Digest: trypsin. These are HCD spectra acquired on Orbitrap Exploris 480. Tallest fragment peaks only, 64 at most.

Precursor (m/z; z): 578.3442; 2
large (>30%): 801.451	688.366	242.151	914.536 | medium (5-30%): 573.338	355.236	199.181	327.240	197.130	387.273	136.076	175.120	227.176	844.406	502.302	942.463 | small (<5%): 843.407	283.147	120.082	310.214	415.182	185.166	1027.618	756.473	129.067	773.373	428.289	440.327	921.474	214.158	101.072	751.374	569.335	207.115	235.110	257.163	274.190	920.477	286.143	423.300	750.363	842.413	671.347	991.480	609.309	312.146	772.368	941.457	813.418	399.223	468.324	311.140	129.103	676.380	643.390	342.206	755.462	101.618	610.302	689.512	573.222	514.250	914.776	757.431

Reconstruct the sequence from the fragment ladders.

At charge 2+, a precursor m/z of 578.3442 gives a neutral mass of 1154.674 Da.

The y series goes from the C-terminus, and its starting value is water plus a proton (19.018):
y1 175.120: +156.102 = R
y2 274.190: +99.070 = V
y3 387.273: +113.083 = L/I
y4 502.302: +115.029 = D
y5 573.338: +71.036 = A
y6 688.366: +115.028 = D
y7 801.451: +113.085 = L/I
y8 914.536: +113.085 = L/I
y9 1027.618: +113.082 = L/I
Step from the last y ion to MH+: 128.06 = a gap, perhaps Q, or A + G

Reading the b ions from the N-terminus, with a proton (1.007) as the start:
b? 129.067: +128.060 = a gap, perhaps Q, or A + G
b? 242.151: +113.084 = L/I
b? 355.236: +113.085 = L/I
b? 468.324: +113.088 = L/I

Partial sequence: [gap 128.060]LLLDADLVR. L stands for leucine or isoleucine, which have the same mass.

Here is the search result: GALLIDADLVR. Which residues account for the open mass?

The gap of 128.060 is GA, calculated 128.059.
Calculated mass 1154.666 Da; observed 1154.674 Da.

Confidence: 0.99
Explained peaks: 101.072 is a2, 129.067 is b2, 175.120 is y1, 199.181 is int(LL-CO), 214.158 is a3, 227.176 is int(LL), 242.151 is b3, 257.163 is y2-NH3, 274.190 is y2, 327.240 is a4, 342.206 is int(LID), 355.236 is b4, 387.273 is y3, 399.223 is int(ADLV), 415.182 is int(IDAD), 440.327 is a5, 468.324 is b5, 502.302 is y4, 569.335 is prec-H2O^2+, 573.338 is y5, 688.366 is y6, 801.451 is y7, 914.536 is y8, 1027.618 is y9